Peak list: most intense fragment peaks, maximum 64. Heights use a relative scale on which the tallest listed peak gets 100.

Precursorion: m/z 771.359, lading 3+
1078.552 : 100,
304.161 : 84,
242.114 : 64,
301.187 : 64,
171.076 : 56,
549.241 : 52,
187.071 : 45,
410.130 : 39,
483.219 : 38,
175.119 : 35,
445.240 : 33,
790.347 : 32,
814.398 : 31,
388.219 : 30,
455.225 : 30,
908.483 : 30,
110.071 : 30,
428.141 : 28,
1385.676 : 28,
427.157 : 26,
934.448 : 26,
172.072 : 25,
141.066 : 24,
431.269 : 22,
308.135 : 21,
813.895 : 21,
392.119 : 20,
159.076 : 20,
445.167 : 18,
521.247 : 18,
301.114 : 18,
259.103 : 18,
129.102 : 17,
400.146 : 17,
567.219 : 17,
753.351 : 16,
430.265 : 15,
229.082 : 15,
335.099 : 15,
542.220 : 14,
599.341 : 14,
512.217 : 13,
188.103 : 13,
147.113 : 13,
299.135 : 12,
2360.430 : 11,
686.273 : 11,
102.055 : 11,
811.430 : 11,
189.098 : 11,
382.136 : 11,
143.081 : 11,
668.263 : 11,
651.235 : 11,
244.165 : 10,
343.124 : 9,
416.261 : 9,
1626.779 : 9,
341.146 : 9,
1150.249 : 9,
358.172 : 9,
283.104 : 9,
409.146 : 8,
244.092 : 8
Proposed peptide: GENGSP(+15.99)GAP(+15.99)GAP(+15.99)GHP(+15.99)GPP(+15.99)GPVGPSGK
Match probability: 0.35
Peak assignments:
y12	1078.552
P(+15.99)GA internal	242.114
P(+15.99)GAP(+15.99)GH internal	549.241
b2	187.071
P(+15.99)GAP(+15.99)GA internal	483.219
y5	445.240
y18(2+) iso1	814.398
y4	388.219
y10	908.483
imm H	110.071
b5-NH3	428.141
y15	1385.676
b5-H2O	427.157
y21(2+)	934.448
P(+15.99)GH internal	308.135
y18(2+)	813.895
a2	159.076
b5	445.167
b3	301.114
NGS internal	259.103
y1-H2O	129.102
y1	147.113
GAP(+15.99)G internal	299.135
b8	686.273
imm E	102.055
y9	811.430
b8-H2O	668.263
y18	1626.779
b3-H2O	283.104

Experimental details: The study covers Homo sapiens and Mus musculus. Sample conditions: strain: HEp3; material: tumor xenograft; health: head and neck squamous cell carcinoma; tumor state: dormant; extract: decellularized ECM-enriched insoluble fraction. Digestion of the proteins employed trypsin. MS used: LTQ Orbitrap Velos.